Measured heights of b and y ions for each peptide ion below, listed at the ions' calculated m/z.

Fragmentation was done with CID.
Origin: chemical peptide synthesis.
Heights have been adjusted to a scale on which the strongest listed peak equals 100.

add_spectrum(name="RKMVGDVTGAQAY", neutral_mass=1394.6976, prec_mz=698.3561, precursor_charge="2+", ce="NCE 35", mzs=np.array([607.819, 572.334, 1015.535, 786.429, 687.361, 887.477, 515.312, 508.271, 610.283, 944.498, 1143.594, 381.177, 416.244, 472.753, 709.352, 980.468, 285.203, 444.242, 452.214, 509.235, 620.306, 881.400, 253.118, 1111.509, 1214.631]), intensities=np.array([100, 61, 30, 22, 16, 15, 10, 9, 9, 8, 7, 4, 4, 4, 4, 3, 2, 2, 2, 2, 2, 2, 1, 1, 1]), ion=["b12++", "b5+", "b10+", "b7+", "b6+", "b8+", "b4+", "b10++", "y6+", "b9+", "b11+", "y3+", "b3+", "b9++", "y7+", "y10+", "b2+", "b8++", "y4+", "y5+", "y12++", "y9+", "y2+", "y11+", "b12+"])

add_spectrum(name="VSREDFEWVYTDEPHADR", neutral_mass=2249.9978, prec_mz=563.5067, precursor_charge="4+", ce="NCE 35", mzs=np.array([552.241, 525.238, 463.546, 601.775, 694.815, 470.710, 574.772, 863.389, 432.198, 1049.469, 401.519, 420.186, 764.341, 368.497, 656.304, 298.151, 555.583, 706.828, 362.672, 595.295, 724.337, 734.347, 472.251, 506.560, 587.278, 688.973, 759.336, 1148.537, 717.984]), intensities=np.array([100, 42, 30, 26, 23, 20, 16, 14, 11, 10, 9, 8, 6, 5, 5, 4, 4, 4, 3, 3, 3, 3, 2, 2, 2, 2, 2, 2, 1]), ion=["y9++", "b8++", "y11+++", "y10++", "y11++", "y8++", "b9++", "b7+", "b7++", "b8+", "y10+++", "y7++", "b12++", "y9+++", "b10++", "y5++", "y13+++", "b11++", "y6++", "y5+", "y6+", "b6+", "b4+", "y12+++", "b5+", "y16+++", "y12++", "b9+", "y17+++"])

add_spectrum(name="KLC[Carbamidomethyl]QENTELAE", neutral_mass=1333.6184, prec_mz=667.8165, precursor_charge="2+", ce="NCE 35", mzs=np.array([594.290, 1116.535, 1003.451, 558.771, 1187.573, 219.098, 659.318, 332.182, 874.409, 530.276, 402.217, 773.361, 461.224, 502.229, 562.272, 805.357, 933.416, 1093.447]), intensities=np.array([100, 57, 29, 28, 16, 13, 9, 7, 6, 5, 4, 4, 3, 3, 3, 2, 2, 2]), ion=["b10++", "b9+", "b8+", "b9++", "b10+", "y2+", "b5+", "y3+", "b7+", "b4+", "b3+", "b6+", "y4+", "b8++", "y5+", "y7+", "y8+", "y9+"])